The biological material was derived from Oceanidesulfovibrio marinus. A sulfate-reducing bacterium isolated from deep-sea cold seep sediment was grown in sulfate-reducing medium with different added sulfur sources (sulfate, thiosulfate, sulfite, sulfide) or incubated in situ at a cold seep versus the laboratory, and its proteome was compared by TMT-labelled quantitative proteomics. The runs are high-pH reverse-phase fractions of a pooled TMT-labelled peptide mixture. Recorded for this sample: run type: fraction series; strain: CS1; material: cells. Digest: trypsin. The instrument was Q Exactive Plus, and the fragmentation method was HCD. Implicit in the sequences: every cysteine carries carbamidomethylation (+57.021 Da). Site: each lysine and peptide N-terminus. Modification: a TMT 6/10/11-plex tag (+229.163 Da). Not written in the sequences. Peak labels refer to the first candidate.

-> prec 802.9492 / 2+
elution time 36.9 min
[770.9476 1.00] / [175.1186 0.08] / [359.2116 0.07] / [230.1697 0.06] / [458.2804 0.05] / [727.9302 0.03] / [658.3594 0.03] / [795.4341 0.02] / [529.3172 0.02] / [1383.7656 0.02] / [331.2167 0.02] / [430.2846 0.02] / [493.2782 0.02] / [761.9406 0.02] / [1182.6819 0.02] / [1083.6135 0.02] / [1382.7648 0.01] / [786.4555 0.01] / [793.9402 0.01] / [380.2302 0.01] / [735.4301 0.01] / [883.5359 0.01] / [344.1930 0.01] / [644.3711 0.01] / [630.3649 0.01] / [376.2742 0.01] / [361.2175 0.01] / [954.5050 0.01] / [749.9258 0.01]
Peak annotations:
ion	m/z
y1	175.1186
y3	361.2175
b1	359.2116
b2	458.2804
b3	529.3172
b4	658.3594
y3-NH3	344.1930
y8-CH4SO	883.5359
y10-CH4SO	1083.6135
y11-CH4SO	1182.6819
b7-CH4SO	954.5050
a1	331.2167
a2	430.2846
a4	630.3649
prec-CH4SO²⁺	770.9476
prec-H2O²⁺	793.9402
intact tag	230.1697
Rank 1: EVAEM[Oxidation]VNIISVR
How sure: high, 99%
Next best: none close
Modifications: oxidation on M5
Molecular formula: C66[13C]4H122N17[15N]O22S
Mass error: +2.0 ppm
Explained intensity: 88%
Bonds covered: 6 of 11
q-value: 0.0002
Source protein: UTP--glucose-1-phosphate uridylyltransferase (galU, A0A6P1ZF85)
Protein positions: 91-102
Observed mass: 1603.884 Da
Order not shown by the fragments: M5-I9, S10-V11